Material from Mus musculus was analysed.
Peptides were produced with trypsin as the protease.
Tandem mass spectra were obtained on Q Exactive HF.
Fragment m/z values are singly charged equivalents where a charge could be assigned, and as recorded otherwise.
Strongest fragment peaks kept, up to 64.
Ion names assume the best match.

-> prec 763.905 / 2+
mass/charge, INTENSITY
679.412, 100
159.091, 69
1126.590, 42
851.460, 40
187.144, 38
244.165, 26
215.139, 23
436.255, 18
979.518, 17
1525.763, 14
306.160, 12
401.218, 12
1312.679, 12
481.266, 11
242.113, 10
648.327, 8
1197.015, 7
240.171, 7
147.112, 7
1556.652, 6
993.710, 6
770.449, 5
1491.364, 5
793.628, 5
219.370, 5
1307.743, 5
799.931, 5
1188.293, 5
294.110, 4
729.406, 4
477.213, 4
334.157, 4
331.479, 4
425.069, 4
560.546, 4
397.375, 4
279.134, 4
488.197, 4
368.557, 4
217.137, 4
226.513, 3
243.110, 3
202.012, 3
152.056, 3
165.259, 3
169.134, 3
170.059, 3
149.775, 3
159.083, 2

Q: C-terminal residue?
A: Lysine (K)

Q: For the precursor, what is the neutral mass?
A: Multiplying (m/z − 1.00728) by 2 gives a neutral mass of 1525.795 Da.

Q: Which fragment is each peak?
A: y1 = 147.112; immonium W = 159.091; a2 = 187.144; b2 = 215.139; y2 = 244.165; int(WF-CO) = 306.160; int(WF) = 334.157; b3 = 401.218; int(PGPLA) = 436.255; y12-NH3^2 = 648.327; y7 = 679.412; y9 = 851.460; y10 = 979.518; y11 = 1126.590

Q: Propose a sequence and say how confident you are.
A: TIWFQGDPGPLAPK
ID confidence: 99%
Other contenders: -

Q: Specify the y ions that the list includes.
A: y1, y2, y7, y9, y10 and y11.